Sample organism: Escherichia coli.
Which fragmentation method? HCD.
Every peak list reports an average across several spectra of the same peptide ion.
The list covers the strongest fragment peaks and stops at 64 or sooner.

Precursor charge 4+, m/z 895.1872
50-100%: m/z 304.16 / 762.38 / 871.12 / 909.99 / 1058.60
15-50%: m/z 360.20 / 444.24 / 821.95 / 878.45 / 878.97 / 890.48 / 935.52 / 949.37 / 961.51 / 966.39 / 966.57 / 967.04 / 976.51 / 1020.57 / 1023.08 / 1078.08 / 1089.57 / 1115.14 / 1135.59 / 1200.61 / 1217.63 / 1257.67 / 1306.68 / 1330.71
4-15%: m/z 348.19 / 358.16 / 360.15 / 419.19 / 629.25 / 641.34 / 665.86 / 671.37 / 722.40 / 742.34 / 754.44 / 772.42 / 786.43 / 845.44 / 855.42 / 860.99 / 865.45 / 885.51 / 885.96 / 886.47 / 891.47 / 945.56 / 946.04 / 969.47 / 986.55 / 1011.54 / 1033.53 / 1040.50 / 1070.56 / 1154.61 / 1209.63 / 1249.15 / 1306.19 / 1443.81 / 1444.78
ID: ALYC(+57.02)TEN(+0.98)NPPFDN(+0.98)GLLNAQLLQQAKPFVDER - 0.55; ALYC(+57.02)TENN(+0.98)PPFDN(+0.98)GLLNAQLLQQAKPFVDER - 0.40
The doubt is over which residue is modified.
Protein match: Glutamate synthase [NADPH] large chain (gltB, P09831); Taxon: Escherichia coli
Labelled peaks under the best match: y2 at 304.16 | b3 at 348.19 | PFD internal at 360.15 | y3 at 419.19 | y11³⁺ at 444.24 | PPFDN(+0.98)G internal at 629.25 | y11²⁺ at 665.86 | y12²⁺ at 722.40 | y6 at 762.38 | y13²⁺ at 786.43 | y14²⁺ at 821.95 | y23³⁺ at 871.12 | y15²⁺ at 878.97 | y7 at 890.48 | y7 M+1 at 891.47 | y16²⁺ at 935.52 | b8-H2O at 949.37 | y8 at 961.51 | y18²⁺ at 1020.57 | y19²⁺ at 1078.08 | y9 at 1089.57 | y20²⁺ at 1135.59 | y10-NH3 at 1200.61 | y10 at 1217.63 | y22-NH3²⁺ at 1249.15 | y23²⁺ at 1306.19 | y23²⁺ M+1 at 1306.68 | y11 at 1330.71 | y12 at 1443.81